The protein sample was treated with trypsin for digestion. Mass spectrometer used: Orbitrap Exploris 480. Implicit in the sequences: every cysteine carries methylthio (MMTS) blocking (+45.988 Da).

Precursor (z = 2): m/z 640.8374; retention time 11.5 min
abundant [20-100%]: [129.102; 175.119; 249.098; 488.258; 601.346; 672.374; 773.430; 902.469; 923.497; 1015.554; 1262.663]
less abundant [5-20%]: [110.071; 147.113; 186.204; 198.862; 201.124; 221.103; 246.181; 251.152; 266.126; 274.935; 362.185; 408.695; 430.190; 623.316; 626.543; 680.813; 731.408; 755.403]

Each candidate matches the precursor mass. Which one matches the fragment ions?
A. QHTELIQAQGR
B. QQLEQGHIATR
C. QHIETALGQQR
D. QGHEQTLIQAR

The answer is C.

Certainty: very high
Peak identities: 1015.554: y9 | 902.469: y8 | 249.098: b2-NH3 | 773.430: y7 | 672.374: y6 | 175.119: y1 | 601.346: y5 | 488.258: y4 | 362.185: b3-NH3 | 110.071: H immonium | 266.126: b2 | 251.152: int HI